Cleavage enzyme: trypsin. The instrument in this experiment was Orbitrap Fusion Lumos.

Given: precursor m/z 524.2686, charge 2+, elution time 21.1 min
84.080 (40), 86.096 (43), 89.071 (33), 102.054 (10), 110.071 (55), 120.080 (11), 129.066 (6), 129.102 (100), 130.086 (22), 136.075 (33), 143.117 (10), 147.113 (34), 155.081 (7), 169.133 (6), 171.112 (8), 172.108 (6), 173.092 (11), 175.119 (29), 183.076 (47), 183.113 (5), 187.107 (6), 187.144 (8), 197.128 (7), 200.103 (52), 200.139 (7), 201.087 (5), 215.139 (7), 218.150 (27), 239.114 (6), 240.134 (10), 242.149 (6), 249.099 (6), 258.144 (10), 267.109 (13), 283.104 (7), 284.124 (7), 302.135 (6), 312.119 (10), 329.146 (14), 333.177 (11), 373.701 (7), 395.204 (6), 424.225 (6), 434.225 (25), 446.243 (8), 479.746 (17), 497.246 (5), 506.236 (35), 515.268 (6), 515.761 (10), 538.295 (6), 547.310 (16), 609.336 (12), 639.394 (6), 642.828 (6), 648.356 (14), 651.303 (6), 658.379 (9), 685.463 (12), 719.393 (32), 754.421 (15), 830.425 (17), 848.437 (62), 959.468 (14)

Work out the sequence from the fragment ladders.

The precursor m/z of 524.2686 at charge 2+ translates to a neutral mass of 1046.523 Da.

With water plus a proton (19.018) as the starting point, the y ladder from the C-terminus reads:
y1 147.113: +128.095 = K
y2 218.150: +71.037 = A
y3 333.177: +115.027 = D
y4 434.225: +101.048 = T
y5 547.310: +113.085 = L/I
y6 648.356: +101.046 = T
y7 719.393: +71.037 = A
y8 848.437: +129.044 = E
The gap from the last y ion to the whole peptide (MH+) is 199.09, which corresponds to maybe A + Q; order not shown

b series from the N-terminal end, starting value H+ (1.007):
b2 200.103: +199.096 = maybe A + Q; order not shown
b3 329.146: +129.043 = E

Reading, N- to C-terminus: [199.096 Da]EATLTDAK (unresolved stretches are given as masses). Leu and Ile weigh the same, so both are written L.

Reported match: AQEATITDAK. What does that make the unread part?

AQ accounts for the 199.096 gap (calc. 199.096).
Peptide mass: 1046.524 Da (calculated).

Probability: 99%
Annotated peaks: 84.080 [imm(K-NH3)] | 86.096 [imm(L/I)] | 102.054 [imm(E)] | 129.102 [y1-H2O] | 130.086 [y1-NH3] | 147.113 [y1] | 155.081 [internal-AT-H2O] | 172.108 [a2] | 173.092 [internal-AT] | 183.076 [b2-NH3] | 187.144 [internal-TI-CO] | 197.128 [internal-TI-H2O] | 200.103 [b2] | 200.139 [y2-H2O] | 201.087 [internal-EA] | 215.139 [internal-TI] | 218.150 [y2] | 284.124 [internal-EAT-H2O] | 302.135 [internal-EAT] | 312.119 [b3-NH3] | 329.146 [b3] | 333.177 [y3] | 434.225 [y4] | 479.746 [y9-H2O 2+] | 515.268 [precursor-H2O 2+] | 515.761 [precursor-NH3 2+] | 547.310 [y5] | 648.356 [y6] | 719.393 [y7] | 830.425 [y8-H2O] | 848.437 [y8] | 959.468 [y9-NH3]